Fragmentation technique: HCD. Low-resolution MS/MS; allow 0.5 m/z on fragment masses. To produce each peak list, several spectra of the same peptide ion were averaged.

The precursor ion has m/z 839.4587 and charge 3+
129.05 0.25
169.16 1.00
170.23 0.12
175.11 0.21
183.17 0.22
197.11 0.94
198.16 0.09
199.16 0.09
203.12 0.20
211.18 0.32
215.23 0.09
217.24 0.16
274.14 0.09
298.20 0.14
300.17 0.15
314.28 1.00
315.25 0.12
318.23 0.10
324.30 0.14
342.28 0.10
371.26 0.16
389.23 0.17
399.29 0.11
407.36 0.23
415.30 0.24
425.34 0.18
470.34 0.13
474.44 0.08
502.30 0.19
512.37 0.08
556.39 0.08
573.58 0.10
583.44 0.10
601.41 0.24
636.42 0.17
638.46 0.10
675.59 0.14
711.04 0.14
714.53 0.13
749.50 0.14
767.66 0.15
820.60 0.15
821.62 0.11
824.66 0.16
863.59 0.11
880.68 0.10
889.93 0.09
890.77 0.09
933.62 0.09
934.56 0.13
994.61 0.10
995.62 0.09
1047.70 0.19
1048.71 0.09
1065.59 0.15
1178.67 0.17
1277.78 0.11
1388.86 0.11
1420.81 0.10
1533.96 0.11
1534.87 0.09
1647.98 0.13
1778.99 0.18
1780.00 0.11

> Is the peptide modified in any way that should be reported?
No modifications to list.

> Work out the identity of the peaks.
y2 +VV	217.24
y3 +P	314.28
y4 +T	415.30
b2 +AM	203.12
b3 +A	274.14
b4 +D	389.23
b5 +L	502.30
b6 +V	601.41
b7 +L	714.53
b13++	675.59
b14 +A	1420.81
b14++	711.04
b15 +L	1533.96
b15++	767.66
b16 +N	1647.98
b16++	824.66
b17 +M	1778.99
b17++	889.93
b4-H2O	371.26
b6-H2O	583.44
b10-H2O	994.61
a2	175.11
b15 isotope	1534.87
b17 isotope	1780.00

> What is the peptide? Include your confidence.
AMADLVLANLEAHALNMPLLTPVV
Match confidence: secure
Next best: n/a